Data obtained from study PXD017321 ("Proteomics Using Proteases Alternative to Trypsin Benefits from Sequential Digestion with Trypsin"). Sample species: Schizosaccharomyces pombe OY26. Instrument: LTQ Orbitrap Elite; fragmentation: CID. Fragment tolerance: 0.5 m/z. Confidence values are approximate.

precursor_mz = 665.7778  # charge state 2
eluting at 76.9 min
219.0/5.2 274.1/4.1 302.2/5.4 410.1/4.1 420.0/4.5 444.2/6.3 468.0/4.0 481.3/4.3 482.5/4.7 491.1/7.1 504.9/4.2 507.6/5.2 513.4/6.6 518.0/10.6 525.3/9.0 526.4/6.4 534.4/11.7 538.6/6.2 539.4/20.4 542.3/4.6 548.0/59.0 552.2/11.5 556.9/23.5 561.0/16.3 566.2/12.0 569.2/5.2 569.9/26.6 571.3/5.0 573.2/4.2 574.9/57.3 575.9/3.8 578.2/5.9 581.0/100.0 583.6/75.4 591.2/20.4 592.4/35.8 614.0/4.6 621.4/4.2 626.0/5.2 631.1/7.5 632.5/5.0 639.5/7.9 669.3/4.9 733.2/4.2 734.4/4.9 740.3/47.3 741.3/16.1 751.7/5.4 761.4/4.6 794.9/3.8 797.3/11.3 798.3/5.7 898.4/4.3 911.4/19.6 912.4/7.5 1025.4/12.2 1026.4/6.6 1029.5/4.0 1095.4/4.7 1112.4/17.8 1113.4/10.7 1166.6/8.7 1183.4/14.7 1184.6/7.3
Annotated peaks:
219.0	y2 +AE
420.0	y4 +NS
534.4	y5 +N
591.2	y6 +G
761.4	y8 +VA
898.4	y9 +H
1029.5	y10 +M
302.2	b2 +DW
669.3	b5 +MHV
740.3	b6 +A
797.3	b7 +G
911.4	b8 +N
1025.4	b9 +N
1112.4	b10 +S
556.9	b10^2
1183.4	b11 +A
592.4	b11^2
573.2	y6-H2O
552.2	b4-H2O
1095.4	b10-NH3
274.1	a2
741.3	b6+i
798.3	b7+i
912.4	b8+i
1026.4	b9+i
1113.4	b10+i
1184.6	b11+i
Peptide: DWMHVAGNNSAE
ID confidence: 99%
PTMs: none; Monoisotopic mass: 1329.5408 Da; Precursor error: +0.2 ppm; Share of listed intensity explained: 38%; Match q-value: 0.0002; Protein match: ATP-dependent 6-phosphofructokinase (pfk1, O42938); Position in protein: 58-69; Precursor neutral mass: 1329.541 Da; Order not shown by the fragments: D1-W2